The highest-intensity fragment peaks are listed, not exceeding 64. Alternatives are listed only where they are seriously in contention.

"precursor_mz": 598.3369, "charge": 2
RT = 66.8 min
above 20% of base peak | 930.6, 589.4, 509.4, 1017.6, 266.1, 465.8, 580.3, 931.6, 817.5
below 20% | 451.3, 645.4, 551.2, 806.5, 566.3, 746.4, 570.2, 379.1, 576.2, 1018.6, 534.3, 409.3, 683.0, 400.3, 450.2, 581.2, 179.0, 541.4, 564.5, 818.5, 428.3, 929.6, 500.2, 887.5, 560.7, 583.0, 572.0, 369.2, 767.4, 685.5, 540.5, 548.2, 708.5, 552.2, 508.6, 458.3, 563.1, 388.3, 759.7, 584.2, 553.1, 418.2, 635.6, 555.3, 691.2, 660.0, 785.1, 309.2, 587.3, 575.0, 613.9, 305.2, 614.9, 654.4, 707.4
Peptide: [TMTpro]-LAGVTALSC[Carbamidomethyl]
Chance of being right: 99%
PTMs: a TMTpro tag on the N-terminus and carbamidomethylation on C9; Calculated monoisotopic mass: 1194.6603 Da; Intensity explained: 51%; Bond coverage: 7 of 8; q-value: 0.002; From protein: Acyl-protein thioesterase 1 (LYPLA1, O75608); Protein positions: 136-144; Protein's organism: Homo sapiens; Neutral mass: 1194.659 Da; Peptide ends: one end was not made by the enzyme; Order not shown by the fragments: G3-V4
Annotated peaks:
| m/z | ion |
|---|---|
| 179.0 | y1 |
| 266.1 | y2 |
| 379.1 | y3 |
| 418.2 | b1 |
| 450.2 | y4 |
| 551.2 | y5 |
| 552.2 | y5+i |
| 589.4 | prec-H2O²⁺ |
| 645.4 | b4 |
| 707.4 | y7 |
| 746.4 | b5 |
| 817.5 | b6 |
| 818.5 | b6+i |
| 930.6 | b7 |
| 931.6 | b7+i |
| 1017.6 | b8 |
| 1018.6 | b8+i |

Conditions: The biological source of the sample is Homo sapiens. Sample details: material: retina (macular punch inferior to fovea); mixed in multiplex: post-mortem interval 12 h and 18 h, 7 donors; fraction: high pH fraction 25% acetonitrile. Proteolytic enzyme: trypsin. Instrument used: Orbitrap Eclipse. Fragmentation used: CID. Fragment masses are of low resolution, good to about 0.5 m/z.